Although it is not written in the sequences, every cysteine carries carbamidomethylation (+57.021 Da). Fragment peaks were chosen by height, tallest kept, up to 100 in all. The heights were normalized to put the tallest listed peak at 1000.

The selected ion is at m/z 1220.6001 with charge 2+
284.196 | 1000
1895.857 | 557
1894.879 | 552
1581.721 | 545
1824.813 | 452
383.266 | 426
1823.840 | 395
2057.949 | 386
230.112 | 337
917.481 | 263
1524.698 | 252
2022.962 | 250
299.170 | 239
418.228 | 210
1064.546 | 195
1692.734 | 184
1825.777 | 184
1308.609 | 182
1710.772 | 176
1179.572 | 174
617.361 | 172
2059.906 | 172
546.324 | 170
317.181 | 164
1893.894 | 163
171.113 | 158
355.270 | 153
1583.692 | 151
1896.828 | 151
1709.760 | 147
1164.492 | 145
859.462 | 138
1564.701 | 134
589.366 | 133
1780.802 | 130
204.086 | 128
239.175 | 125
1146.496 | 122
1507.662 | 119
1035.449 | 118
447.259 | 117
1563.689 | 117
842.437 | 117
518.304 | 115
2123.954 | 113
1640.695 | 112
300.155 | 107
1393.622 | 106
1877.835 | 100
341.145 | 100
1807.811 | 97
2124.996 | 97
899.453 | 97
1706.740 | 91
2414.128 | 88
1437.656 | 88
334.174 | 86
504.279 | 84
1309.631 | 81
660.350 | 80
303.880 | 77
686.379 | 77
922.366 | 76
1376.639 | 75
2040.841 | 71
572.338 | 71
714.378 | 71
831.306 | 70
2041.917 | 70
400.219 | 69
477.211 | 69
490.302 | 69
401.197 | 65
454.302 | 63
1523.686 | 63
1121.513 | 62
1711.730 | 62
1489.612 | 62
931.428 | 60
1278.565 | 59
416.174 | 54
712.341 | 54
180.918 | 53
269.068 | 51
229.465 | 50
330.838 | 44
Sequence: GLLVYANQGSEEDFKELETQGI
Posterior probability: 0.99
Explained peaks:
| m/z | ion |
|---|---|
| 171.113 | b2 |
| 230.112 | internal TQ |
| 284.196 | b3 |
| 299.170 | y3-H2O |
| 300.155 | y3-NH3 |
| 317.181 | y3 |
| 334.174 | internal VYA |
| 355.270 | a4 |
| 383.266 | b4 |
| 400.219 | y4-H2O |
| 401.197 | y4-NH3 |
| 416.174 | internal ETQG |
| 418.228 | y4 |
| 447.259 | internal LVYA |
| 546.324 | b5 |
| 589.366 | a6 |
| 617.361 | b6 |
| 660.350 | y6 |
| 714.378 | b7-NH3 |
| 842.437 | b8-NH3 |
| 859.462 | b8 |
| 899.453 | b9-NH3 |
| 917.481 | y8 |
| 1064.546 | y9 |
| 1179.572 | y10 |
| 1308.609 | y11 |
| 1376.639 | b13 |
| 1437.656 | y12 |
| 1507.662 | y13-NH3 |
| 1523.686 | b14 |
| 1524.698 | y13 |
| 1563.689 | y14-H2O |
| 1564.701 | y14-NH3 |
| 1581.721 | y14 |
| 1692.734 | y15-NH3 |
| 1709.760 | y15 |
| 1710.772 | y15 13C |
| 1780.802 | b16 |
| 1823.840 | y16 |
| 1877.835 | y17-NH3 |
| 1893.894 | b17 |
| 1894.879 | y17 |
| 2022.962 | b18 |
| 2057.949 | y18 |

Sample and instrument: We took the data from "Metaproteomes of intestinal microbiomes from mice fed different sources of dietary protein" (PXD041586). Experimental condition: strain: C57BL/6J; material: feces; treatment: 20% casein protein diet. Peptides were generated by digestion with trypsin. The peptide ions were fragmented by HCD; the mass spectrometer was Q Exactive HF.